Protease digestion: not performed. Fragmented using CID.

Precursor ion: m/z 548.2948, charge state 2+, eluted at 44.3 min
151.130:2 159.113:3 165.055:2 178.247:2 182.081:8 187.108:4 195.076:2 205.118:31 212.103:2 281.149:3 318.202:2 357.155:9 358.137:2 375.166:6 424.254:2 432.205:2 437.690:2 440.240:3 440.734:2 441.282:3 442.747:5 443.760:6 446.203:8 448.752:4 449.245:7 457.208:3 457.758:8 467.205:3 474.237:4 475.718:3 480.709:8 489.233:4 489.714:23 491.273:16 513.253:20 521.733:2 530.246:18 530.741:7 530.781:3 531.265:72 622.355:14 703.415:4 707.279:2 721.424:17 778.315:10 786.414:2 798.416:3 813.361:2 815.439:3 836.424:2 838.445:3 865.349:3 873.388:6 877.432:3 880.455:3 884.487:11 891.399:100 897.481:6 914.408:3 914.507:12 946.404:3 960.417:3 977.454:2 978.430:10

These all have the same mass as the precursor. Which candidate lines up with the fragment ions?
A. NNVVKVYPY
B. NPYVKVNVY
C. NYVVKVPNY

Option: B; peptide: NPYVKVNVY.

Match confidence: 0.99
Peaks accounted for:
* 721.424 = y6
* 491.273 = y8++
* 622.355 = y5
* 914.507 = b8
* 884.487 = y7
* 357.155 = b3-H2O
* 457.758 = b8++
* 182.081 = y1
* 449.245 = b8-NH3++
* 375.166 = b3
* 897.481 = b8-NH3
* 442.747 = y7++
* 474.237 = b4
* 448.752 = b8-H2O++
* 798.416 = b7-NH3
* 815.439 = b7
* 441.282 = VKVN internal
* 281.149 = y2
* 457.208 = b4-NH3
* 212.103 = b2
* 195.076 = b2-NH3
* 358.137 = b3-NH3
Probably co-isolated: EHYYNAISV, charge 2, m/z 548.26; its peaks: y2 205.118, y3 318.202, b5 707.279, b6 778.315, b7 891.399, b8 978.430